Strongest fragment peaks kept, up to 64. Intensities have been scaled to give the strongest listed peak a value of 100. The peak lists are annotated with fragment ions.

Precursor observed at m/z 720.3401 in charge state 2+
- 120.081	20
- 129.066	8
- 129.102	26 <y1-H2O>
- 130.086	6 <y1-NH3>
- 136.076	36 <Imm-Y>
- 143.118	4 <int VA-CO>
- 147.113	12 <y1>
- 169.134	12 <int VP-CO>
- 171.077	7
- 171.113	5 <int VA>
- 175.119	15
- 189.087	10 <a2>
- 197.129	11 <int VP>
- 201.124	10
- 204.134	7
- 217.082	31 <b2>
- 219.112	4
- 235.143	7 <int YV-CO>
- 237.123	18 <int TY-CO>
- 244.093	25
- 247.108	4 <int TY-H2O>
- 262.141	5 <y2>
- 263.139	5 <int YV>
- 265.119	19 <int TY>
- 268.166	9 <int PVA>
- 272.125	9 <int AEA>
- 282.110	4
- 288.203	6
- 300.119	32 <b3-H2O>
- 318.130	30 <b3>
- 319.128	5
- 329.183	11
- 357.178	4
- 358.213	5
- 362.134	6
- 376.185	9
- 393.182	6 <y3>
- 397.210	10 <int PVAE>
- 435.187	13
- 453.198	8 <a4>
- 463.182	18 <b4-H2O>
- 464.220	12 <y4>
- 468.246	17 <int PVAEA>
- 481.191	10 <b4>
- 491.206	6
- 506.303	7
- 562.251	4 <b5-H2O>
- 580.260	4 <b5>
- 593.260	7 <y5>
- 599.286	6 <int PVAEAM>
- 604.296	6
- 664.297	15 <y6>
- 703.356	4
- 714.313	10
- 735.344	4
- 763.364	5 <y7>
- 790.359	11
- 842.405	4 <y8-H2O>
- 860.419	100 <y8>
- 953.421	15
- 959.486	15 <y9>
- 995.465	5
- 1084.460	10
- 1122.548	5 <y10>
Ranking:
* TDTYVPVAEAMDK - confident, 99%
Modified residues: none
Precursor mass error: +0.5 ppm
Share of listed intensity explained: 69%
Bond coverage: 11 of 12
Measured neutral mass: 1438.666 Da

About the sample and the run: The sample was digested using trypsin. Tandem mass spectra were obtained on Q Exactive HF by means of HCD fragmentation.